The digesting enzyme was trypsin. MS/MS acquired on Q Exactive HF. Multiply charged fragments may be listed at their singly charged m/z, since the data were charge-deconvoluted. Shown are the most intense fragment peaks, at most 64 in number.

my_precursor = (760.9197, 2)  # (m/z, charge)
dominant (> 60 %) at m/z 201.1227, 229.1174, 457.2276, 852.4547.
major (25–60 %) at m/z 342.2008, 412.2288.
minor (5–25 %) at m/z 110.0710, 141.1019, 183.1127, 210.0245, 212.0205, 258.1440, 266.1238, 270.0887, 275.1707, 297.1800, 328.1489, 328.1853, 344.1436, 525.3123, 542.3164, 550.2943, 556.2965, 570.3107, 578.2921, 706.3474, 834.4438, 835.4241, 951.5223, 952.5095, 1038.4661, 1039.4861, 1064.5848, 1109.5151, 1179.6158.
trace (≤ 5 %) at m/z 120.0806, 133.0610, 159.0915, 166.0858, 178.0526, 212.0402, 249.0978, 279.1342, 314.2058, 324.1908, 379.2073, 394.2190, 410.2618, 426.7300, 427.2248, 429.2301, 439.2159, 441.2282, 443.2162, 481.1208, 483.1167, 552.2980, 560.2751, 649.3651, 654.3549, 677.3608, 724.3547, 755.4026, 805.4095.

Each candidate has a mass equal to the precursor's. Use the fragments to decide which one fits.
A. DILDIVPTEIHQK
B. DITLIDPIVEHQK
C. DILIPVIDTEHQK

Choice A, DILDIVPTEIHQK.

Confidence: firm, 99%
Annotated peaks: {"a2": 201.1227, "y7": 852.4547, "b2": 229.1174, "b4": 457.2276, "y3": 412.2288, "b3": 342.2008, "y8": 951.5223, "internal-PTEIH": 578.2921, "internal-PTEIHQ": 706.3474, "y4": 525.3123, "internal-HQ": 266.1238, "b5": 570.3107, "a5": 542.3164, "y7-H2O": 834.4438, "imm. H": 110.0710, "y2": 275.1707, "internal-DIV": 328.1853, "y7-NH3": 835.4241, "y2-NH3": 258.1440, "internal-PTE": 328.1489, "a3": 314.2058, "b4-H2O": 439.2159, "b5-H2O": 552.2980, "internal-IHQ": 379.2073, "y7^2+": 426.7300, "a4": 429.2301, "b3-H2O": 324.1908, "y6": 755.4026, "y5": 654.3549, "y3-H2O": 394.2190}